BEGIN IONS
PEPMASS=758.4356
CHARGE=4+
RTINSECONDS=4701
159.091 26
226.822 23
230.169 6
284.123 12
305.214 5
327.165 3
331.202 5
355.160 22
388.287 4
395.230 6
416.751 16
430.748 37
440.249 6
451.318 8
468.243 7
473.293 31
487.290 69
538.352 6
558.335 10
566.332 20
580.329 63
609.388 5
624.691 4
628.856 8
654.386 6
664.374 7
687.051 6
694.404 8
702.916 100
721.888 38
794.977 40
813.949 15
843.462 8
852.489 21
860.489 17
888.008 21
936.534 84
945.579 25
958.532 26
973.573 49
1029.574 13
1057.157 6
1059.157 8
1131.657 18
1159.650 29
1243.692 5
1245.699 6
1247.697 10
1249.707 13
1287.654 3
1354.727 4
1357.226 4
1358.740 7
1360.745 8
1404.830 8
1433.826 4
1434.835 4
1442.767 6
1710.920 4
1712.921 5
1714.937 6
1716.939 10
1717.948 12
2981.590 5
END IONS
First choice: [TMTpro]-RAEQAIWPADALPGIRPQFASK[TMTpro] 0.99
PTMs: a TMTpro tag on the N-terminus and a TMTpro tag on K22; Elemental formula: C126[13C]14H222N34[15N]4O36; Calculated monoisotopic mass: 3029.7060 Da; Precursor mass error: +2.4 ppm; Backbone bonds with an ion: 13 of 21; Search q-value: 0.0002
Peak identities: {"Imm-W": 159.091, "int PAD": 284.123, "intact tag": 305.214, "b3²⁺": 331.202, "int PADA": 355.160, "b4²⁺": 395.230, "b5²⁺": 430.748, "y1": 451.318, "int PADAL": 468.243, "b6²⁺": 487.290, "y2": 538.352, "b7²⁺": 580.329, "y3": 609.388, "y15³⁺": 624.691, "b8²⁺": 628.856, "y9²⁺": 654.386, "b9²⁺": 664.374, "y10-NH3²⁺": 694.404, "y10²⁺": 702.916, "b10²⁺": 721.888, "y12²⁺": 794.977, "b12²⁺": 813.949, "b5-NH3": 843.462, "y13²⁺": 852.489, "b5": 860.489, "y14²⁺": 888.008, "y15²⁺": 936.534, "a6": 945.579, "b6": 973.573, "y16²⁺": 1029.574, "a7": 1131.657, "b7": 1159.650, "y10": 1404.830, "b10": 1442.767}

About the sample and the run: The proteins were cleaved with trypsin. The spectra were recorded on Orbitrap Fusion Lumos.